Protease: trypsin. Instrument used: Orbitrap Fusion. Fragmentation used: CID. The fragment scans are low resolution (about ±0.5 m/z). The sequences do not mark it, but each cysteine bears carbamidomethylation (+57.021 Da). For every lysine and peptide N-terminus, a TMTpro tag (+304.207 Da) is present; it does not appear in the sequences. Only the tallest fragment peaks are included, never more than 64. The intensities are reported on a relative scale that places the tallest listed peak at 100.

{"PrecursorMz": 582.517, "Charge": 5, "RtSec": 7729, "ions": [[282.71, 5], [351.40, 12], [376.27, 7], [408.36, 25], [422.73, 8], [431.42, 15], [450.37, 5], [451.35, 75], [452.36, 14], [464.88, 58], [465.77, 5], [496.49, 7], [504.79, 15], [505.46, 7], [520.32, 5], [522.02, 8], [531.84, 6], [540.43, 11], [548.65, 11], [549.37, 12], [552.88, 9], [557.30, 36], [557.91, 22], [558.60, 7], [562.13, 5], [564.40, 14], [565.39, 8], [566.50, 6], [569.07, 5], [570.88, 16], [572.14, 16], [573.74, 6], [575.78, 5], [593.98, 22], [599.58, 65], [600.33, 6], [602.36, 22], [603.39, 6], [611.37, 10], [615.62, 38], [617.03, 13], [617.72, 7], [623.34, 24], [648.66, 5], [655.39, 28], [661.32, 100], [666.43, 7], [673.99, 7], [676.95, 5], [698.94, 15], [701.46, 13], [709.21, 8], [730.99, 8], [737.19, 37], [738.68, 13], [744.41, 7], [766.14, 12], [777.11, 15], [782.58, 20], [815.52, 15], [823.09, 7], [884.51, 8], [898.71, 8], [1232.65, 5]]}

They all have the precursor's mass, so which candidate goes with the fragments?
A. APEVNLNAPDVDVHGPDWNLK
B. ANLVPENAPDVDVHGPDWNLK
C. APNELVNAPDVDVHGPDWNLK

A fits best. Matched b and y ions stand at 14 for A, 10 for B and 9 for C.

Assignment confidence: near certain
Ions assigned: 661.32 -> y(15)^3, 451.35 -> y(1), 599.58 -> y(13)^3, 464.88 -> b(6)^2, 737.19 -> y(17)^3, 557.30 -> b(8)^2, 408.36 -> b(5)^2, 623.34 -> y(14)^3, 602.36 -> b(3), 815.52 -> b(5), 698.94 -> y(16)^3, 452.36 -> y(1) isotope, 564.40 -> y(2), 701.46 -> b(4), 351.40 -> b(4)^2, 898.71 -> y(13)^2, 376.27 -> b(1), 603.39 -> b(3) isotope, 282.71 -> y(2)^2